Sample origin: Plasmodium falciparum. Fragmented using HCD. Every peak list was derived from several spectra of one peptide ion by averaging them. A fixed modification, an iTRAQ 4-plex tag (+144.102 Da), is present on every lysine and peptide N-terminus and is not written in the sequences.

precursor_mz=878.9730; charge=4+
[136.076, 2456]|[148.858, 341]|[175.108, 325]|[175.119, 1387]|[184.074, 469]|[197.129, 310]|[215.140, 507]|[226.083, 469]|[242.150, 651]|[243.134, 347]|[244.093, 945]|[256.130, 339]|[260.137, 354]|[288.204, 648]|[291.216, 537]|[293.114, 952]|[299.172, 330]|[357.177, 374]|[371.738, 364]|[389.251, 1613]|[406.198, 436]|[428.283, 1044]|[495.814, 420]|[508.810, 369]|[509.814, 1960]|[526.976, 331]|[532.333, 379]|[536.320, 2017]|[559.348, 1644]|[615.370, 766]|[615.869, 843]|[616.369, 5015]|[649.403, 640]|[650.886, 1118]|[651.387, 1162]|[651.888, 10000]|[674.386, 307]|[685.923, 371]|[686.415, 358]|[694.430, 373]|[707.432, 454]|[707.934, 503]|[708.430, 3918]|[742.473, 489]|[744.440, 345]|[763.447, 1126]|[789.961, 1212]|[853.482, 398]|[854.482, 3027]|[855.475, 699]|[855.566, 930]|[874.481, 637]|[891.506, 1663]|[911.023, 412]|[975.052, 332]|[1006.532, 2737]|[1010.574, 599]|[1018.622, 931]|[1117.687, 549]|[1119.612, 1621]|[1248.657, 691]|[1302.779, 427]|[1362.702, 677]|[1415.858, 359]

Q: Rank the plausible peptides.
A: DKPILYVNALYELQAMNELDQNLFTLR
Estimated confidence: 99%

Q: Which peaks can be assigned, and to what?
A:
* 136.076 = Y immonium
* 175.119 = y1
* 197.129 = int. TL-H2O
* 215.140 = int. TL
* 226.083 = int. NE-H2O
* 242.150 = int. LQ
* 243.134 = int. EL
* 244.093 = int. NE
* 260.137 = b1
* 288.204 = y2
* 293.114 = int. YE
* 299.172 = int. NAL
* 357.177 = int. NEL
* 371.738 = b4++
* 389.251 = y3
* 406.198 = int. LYE
* 428.283 = b5++
* 509.814 = b6++
* 532.333 = b2
* 536.320 = y4
* 559.348 = b7++
* 616.369 = b8++
* 649.403 = y5
* 651.888 = b9++
* 708.430 = b10++
* 742.473 = b4
* 763.447 = y6
* 789.961 = b11++
* 854.482 = b12++
* 891.506 = y7
* 911.023 = b13++
* 975.052 = b14++
* 1006.532 = y8
* 1010.574 = b15++
* 1018.622 = b6
* 1117.687 = b7
* 1119.612 = y9
* 1248.657 = y10
* 1302.779 = b9
* 1362.702 = y11
* 1415.858 = b10

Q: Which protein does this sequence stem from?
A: Aminopeptidase P (APP, A0A144A2H0), residues 189 to 215.

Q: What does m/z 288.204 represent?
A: At m/z 288.204: y2, corresponding to the last 2 residues (LR), charge 1+.